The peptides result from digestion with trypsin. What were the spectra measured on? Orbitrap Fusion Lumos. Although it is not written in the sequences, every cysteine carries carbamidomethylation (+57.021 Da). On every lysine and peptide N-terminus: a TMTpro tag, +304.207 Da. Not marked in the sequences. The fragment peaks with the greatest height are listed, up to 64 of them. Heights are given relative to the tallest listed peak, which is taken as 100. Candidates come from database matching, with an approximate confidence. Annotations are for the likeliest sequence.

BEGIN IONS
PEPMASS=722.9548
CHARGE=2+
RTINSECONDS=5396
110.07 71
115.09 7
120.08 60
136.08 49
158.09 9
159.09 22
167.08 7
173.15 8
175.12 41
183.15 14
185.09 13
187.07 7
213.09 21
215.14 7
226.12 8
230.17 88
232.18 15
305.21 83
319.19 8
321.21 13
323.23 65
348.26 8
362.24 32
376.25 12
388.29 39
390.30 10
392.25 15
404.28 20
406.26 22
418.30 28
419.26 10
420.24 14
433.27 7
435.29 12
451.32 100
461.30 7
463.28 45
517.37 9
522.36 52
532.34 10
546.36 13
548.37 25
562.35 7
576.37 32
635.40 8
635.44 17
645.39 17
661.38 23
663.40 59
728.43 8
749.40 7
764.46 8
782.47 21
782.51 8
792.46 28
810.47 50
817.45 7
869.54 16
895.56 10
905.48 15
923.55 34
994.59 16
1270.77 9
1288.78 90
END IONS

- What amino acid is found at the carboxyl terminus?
  Lysine, i.e. K.

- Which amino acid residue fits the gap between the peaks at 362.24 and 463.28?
  Delta = 101.04; match: threonine (T) (residue mass 101.05).

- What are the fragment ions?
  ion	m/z
y1 +K	451.32
y2 +A	522.36
y3 +I	635.44
y4 +F	782.51
y5 +S	869.54
b1 +G	362.24
b2 +T	463.28
b3 +L	576.37
b4 +S	663.40
b5 +F	810.47
b6 +I	923.55
b7 +A	994.59
b4-H2O	645.39
b5-H2O	792.46
a2	435.29
a3	548.37
a4	635.40
a5	782.47
a6	895.56
imm. F	120.08
tag ion	305.21

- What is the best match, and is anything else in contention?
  {"GTLSFIAK": 0.99}

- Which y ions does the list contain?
  y1, y2, y3, y4 and y5.